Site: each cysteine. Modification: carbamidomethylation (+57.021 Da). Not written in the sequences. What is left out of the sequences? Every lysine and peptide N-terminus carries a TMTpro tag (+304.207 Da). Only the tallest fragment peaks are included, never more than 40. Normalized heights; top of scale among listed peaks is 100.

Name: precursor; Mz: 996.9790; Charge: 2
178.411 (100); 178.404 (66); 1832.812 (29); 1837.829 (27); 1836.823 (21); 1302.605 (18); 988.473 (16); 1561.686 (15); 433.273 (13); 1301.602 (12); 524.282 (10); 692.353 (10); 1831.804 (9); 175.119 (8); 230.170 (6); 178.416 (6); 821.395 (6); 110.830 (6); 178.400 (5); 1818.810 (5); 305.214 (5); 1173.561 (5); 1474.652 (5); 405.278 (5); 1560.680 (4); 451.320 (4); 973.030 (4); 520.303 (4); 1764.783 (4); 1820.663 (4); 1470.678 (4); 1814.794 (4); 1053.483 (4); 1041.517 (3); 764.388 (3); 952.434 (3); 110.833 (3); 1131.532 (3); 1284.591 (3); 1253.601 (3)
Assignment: QSGDEMTSLSEYVSR
Confidence in the match: very strong, 99%
Mods: only the fixed ones
Precursor error: +0.2 ppm
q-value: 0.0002
Protein: Heat shock protein HSP 90-beta (HSP90AB1, P08238)
Taxon: Homo sapiens
Observed mass: 1991.943 Da
Residues the ladder does not order: G3-D4, S8-L9, S10-E11, Y12-S14
Peak labels:
| m/z | ion |
|---|---|
| 1302.61 | y11 M+1 |
| 988.47 | precursor-17^2+ |
| 433.27 | b1 |
| 1301.60 | y11 |
| 524.28 | y4 |
| 692.35 | b4 |
| 175.12 | y1 |
| 821.40 | b5 |
| 305.21 | intact tag |
| 405.28 | a1 |
| 1560.68 | y14 |
| 520.30 | b2 |
| 1053.48 | b7 |
| 1041.52 | y9 |
| 952.43 | b6 |
| 1253.60 | b9 |

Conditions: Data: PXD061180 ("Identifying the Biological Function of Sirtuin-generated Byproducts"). Taxon: Homo sapiens. Conditions of this sample: strain: HCT116; material: cell lysate; extract: soluble fraction after 48-58 °C heat gradient; multiplexed treatments: water control, O-acetyl-ADP-ribose, ADP-ribose, nicotinamide, NAD, AMP (1 mM each). Digestion enzyme: trypsin. Run on Orbitrap Fusion Lumos, fragmented with HCD.